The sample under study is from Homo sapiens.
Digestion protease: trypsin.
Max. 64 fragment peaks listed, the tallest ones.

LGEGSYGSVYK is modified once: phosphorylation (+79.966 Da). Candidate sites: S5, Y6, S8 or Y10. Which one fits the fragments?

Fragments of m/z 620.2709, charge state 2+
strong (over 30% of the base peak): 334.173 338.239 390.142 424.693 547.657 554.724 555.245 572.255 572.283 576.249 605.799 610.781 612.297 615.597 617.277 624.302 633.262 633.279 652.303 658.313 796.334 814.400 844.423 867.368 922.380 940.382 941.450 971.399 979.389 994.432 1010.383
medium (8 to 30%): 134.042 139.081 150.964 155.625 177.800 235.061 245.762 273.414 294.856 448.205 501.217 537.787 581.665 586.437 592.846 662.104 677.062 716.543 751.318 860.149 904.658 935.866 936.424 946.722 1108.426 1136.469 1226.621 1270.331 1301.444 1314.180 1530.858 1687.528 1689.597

Placement on Y10 fits y2 at 390.142 and b8 at 751.318; placement on S8 does not. When tested against y2 at 390.142, y4 at 576.249 and y5 at 633.262, the placement at Y10 holds and the placement at Y6 does not. Looking at y2 at 390.142, y4 at 576.249 and y6 at 796.334, the match is with Y10, not with S5. Site assignment: Y10 (LGEGSYGSVY(ph)K).

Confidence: confident
Marked peaks: 390.142 is y2; 554.724 is y10-H2O++; 576.249 is y4; 633.262 is y5; 751.318 is b8; 796.334 is y6; 922.380 is y8-H2O; 940.382 is y8; 1108.426 is y10-H2O